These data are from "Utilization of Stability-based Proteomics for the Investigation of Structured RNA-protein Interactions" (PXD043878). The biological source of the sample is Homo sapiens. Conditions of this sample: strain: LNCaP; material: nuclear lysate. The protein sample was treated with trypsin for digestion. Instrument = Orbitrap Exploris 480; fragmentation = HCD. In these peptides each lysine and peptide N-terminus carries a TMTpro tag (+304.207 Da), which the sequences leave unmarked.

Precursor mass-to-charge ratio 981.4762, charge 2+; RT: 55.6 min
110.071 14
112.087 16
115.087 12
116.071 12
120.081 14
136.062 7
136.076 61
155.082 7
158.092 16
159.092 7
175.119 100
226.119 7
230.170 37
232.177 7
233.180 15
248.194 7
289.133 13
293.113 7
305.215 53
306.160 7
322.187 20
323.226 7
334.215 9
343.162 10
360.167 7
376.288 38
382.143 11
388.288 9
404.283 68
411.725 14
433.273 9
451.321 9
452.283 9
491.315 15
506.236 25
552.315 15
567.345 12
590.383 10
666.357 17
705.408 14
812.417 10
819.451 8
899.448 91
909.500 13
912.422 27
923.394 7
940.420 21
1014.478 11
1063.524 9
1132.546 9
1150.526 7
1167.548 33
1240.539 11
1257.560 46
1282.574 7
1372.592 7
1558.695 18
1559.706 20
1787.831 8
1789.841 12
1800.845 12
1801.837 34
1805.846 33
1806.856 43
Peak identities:
175.119 y1+
306.160 y2+
812.417 y6+
899.448 y7+
1014.478 y8+
1257.560 y10+
1372.592 y11+
1558.695 y13+
404.283 b1+
491.315 b2+
590.383 b3+
705.408 b4+
819.451 b5+
1063.524 b7+
158.092 y1-NH3+
289.133 y2-NH3+
1240.539 y10-NH3+
1132.546 b8-H2O+
376.288 a1+
382.143 SYM internal
112.087 Imm-R-NH3
136.076 Imm-Y
305.215 tag ion
1559.706 y13+ 13C
Likeliest peptide: VSVDNEDSYMLVMR (0.99)
Chemical formula: C77[13C]7H137N19[15N]2O28S2; Theoretical neutral mass: 1960.9559 Da; Precursor mass error: -9.2 ppm; Bonds covered: 10 of 13; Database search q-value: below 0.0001; From protein: Phosphatidylinositol 5-phosphate 4-kinase type-2 gamma (PIP4K2C, Q8TBX8)